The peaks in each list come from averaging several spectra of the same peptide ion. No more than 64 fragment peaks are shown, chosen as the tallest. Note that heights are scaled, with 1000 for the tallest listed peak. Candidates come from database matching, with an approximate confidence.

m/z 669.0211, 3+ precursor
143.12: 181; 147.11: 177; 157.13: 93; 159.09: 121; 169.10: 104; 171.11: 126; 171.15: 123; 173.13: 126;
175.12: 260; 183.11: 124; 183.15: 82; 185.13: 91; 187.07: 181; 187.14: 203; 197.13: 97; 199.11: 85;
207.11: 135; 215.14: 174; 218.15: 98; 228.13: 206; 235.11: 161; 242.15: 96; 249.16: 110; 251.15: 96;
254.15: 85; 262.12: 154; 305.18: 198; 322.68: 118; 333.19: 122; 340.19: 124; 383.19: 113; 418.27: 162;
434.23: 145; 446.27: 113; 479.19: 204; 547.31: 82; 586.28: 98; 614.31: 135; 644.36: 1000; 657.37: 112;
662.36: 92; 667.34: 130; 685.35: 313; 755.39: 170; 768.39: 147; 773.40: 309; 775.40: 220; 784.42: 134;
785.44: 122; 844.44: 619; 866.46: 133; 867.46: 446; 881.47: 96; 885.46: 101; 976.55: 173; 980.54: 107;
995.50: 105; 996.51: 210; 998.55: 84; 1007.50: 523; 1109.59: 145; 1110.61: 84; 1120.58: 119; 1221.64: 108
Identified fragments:
147.11,y1
218.15,y2
305.18,y3
418.27,y4
547.31,y5
644.36,y6
322.68,y6^2
773.40,y7
844.44,y8
1007.50,y9
1120.58,y10
1221.64,y11
614.31,b7
685.35,b8
784.42,b9
885.46,b10
998.55,b11
755.39,y7-18
667.34,b8-18
867.46,b10-18
980.54,b11-18
657.37,a8
143.12,int AV-28
171.11,int AV
187.14,int TL-28
197.13,int TL-18
207.11,int YA-28
215.14,int TL
235.11,int YA
242.15,int AAV
340.19,int PEL
785.44,b9 isotope
Assignment: VGGSLEAAVTLYAEPELSAK
Reliability: confident, 99%
Mods: none; Elemental formula: C89H145N21O31; Calculated mass: 2004.0415 Da; Protein: Isoleucine--tRNA ligase (ileS, P00956); Position in protein: 832-851

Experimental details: The sample analysed here came from Escherichia coli. The fragments were produced by HCD.